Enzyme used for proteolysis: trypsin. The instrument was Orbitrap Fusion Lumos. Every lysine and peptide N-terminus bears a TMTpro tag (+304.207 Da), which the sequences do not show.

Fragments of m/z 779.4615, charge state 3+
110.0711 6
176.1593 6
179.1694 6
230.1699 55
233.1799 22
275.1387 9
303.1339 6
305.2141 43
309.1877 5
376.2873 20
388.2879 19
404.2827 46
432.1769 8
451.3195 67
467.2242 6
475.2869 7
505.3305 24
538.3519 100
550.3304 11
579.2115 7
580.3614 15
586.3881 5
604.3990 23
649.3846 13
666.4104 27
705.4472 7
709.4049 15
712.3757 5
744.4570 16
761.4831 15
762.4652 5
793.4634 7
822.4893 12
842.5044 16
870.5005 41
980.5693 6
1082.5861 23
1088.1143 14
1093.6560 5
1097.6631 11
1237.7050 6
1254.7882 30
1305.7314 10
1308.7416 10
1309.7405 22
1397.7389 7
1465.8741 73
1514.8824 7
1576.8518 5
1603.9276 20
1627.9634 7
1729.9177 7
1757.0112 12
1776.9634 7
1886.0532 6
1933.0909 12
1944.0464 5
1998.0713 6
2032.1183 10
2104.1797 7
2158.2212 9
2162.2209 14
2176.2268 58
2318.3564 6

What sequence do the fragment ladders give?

Precursor neutral mass is 2335.363 Da (m/z 779.4615, charge state 3+).

We read the y series from the C-terminus, starting from water plus a proton (19.018):
y1 451.3195: +432.3017 = K(+304.21)
y2 580.3614: +129.0419 = E
y3 709.4049: +129.0435 = E
y4 822.4893: +113.0844 = L/I
y5 1254.7882: +432.2989 = K(+304.21)
y 1603.9276: +349.1394 = possibly W + Y (order not shown)
y 1933.0909: +329.1633 = a gap of unknown composition
What remains between the final y ion and the whole peptide (MH+)? 403.28 = V with the terminal +304.21

b ladder (N-terminus first), start = proton (1.007):
b1 404.2827: +403.2754 = V with the terminal +304.21
b2 505.3305: +101.0478 = T
b3 604.3990: +99.0685 = V
b5 870.5005: +266.1015 = possibly E + H (order not shown)
b7 1082.5861: +212.0856 = possibly D + P (order not shown)
b8 1514.8824: +432.2963 = K(+304.21)
b9 1627.9634: +113.0810 = L/I
b10 1757.0112: +129.0478 = E
b11 1886.0532: +129.0420 = E
Interval from the last b ion to the full peptide (MH+ less H2O): 432.31 = K(+304.21)

b 604.3990 plus y 1603.9276 differs from the neutral mass plus two protons by 129.05 = E
b 870.5005 plus y 1603.9276 differs from the neutral mass plus two protons by 137.05 = H

That gives VTVEH<212.0856>KLEEK; these steps do not settle the rest. Read L as L or I.

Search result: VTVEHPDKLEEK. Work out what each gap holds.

PD accounts for the 212.0856 gap (calc. 212.080).
Whole peptide: calculated 2335.357 Da, measured 2335.363.

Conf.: secure
Assignments: 451.3195 y1, 580.3614 y2, 709.4049 y3, 822.4893 y4, 1254.7882 y5, 1603.9276 y8, 1933.0909 y11, 404.2827 b1, 505.3305 b2, 604.3990 b3, 870.5005 b5, 1082.5861 b7, 1514.8824 b8, 1627.9634 b9, 1757.0112 b10, 1886.0532 b11, 793.4634 y8-H2O²⁺, 586.3881 b3-H2O, 376.2873 a1, 842.5044 a5, 467.2242 int. TVEH, 110.0711 imm. H, 305.2141 whole tag